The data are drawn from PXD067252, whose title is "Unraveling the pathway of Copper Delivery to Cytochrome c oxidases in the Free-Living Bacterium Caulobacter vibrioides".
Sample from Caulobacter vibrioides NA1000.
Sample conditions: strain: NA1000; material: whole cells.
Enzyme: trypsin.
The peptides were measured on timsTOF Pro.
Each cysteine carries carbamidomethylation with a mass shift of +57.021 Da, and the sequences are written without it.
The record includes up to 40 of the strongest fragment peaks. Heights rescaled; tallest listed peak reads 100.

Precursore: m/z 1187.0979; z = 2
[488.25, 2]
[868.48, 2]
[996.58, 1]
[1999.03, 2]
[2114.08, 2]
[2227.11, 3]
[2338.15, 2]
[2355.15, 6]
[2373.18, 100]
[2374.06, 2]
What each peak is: 488.25 = y4 | 868.48 = y8 | 996.58 = y9 +K | 1999.03 = b17 | 2227.11 = b19 +NN | 2373.18 = precursor
Match: YPSYGLNYYQQKPVALINNQ (probable)
Mods: none
Calculated mass: 2372.1801 Da
Precursor mass error: +0.5 ppm
Backbone bonds with an ion: 5 of 19
Protein match: Kappa-casein (CSN3, P02668)
Taxon: Bos taurus
Neutral mass: 2372.181 Da
Specificity: one end was not made by the enzyme
Order not fixed by the main ion series: Y1-Q11, P13-L16